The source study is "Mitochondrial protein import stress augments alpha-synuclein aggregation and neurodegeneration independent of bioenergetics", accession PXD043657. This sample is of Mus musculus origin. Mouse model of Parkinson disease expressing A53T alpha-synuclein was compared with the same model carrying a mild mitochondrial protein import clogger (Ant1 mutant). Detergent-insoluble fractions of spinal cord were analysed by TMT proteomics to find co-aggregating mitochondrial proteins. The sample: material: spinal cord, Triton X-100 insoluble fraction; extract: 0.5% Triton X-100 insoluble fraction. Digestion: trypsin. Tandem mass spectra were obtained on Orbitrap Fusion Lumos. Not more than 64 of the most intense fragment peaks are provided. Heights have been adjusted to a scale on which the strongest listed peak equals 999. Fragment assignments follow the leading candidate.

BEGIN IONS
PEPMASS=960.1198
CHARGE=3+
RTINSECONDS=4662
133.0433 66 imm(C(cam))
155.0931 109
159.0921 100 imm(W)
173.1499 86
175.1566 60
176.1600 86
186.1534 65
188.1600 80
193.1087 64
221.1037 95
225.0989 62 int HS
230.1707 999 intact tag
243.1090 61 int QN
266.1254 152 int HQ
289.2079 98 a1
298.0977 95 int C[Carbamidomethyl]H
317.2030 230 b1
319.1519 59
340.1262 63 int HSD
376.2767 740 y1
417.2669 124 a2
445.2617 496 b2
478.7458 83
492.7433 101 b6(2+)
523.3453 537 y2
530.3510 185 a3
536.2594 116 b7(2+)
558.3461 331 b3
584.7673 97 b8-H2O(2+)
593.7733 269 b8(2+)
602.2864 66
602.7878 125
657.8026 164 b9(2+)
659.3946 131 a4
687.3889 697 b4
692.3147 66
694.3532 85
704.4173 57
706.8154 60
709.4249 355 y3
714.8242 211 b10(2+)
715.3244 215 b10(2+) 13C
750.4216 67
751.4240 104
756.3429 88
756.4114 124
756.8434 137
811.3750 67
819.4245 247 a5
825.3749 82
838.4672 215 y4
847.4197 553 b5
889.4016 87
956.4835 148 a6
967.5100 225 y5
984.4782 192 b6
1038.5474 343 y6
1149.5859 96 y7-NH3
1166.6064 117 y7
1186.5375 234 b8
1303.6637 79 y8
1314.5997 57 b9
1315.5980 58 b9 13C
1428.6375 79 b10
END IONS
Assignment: [TMT6plex]-SQLEC[Carbamidomethyl]HSDQNM[Oxidation]HQAEEWFK[TMT6plex]
Confidence in the match: 0.99
Modified residues: a TMT 6/10/11-plex tag on the N-terminus, carbamidomethylation on C5, oxidation on M11 and a TMT 6/10/11-plex tag on K19
Formula: C117[13C]8H186N32[15N]2O40S2
Calculated mass: 2877.3216 Da
Mass error: +5.5 ppm
Intensity explained: 82%
Bonds covered: 18 of 18
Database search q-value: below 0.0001
Source protein: Neurofilament medium polypeptide (Nefm, P08553)
Position in protein: 273-291
Precursor neutral mass: 2877.338 Da
Residues the ladder does not order: none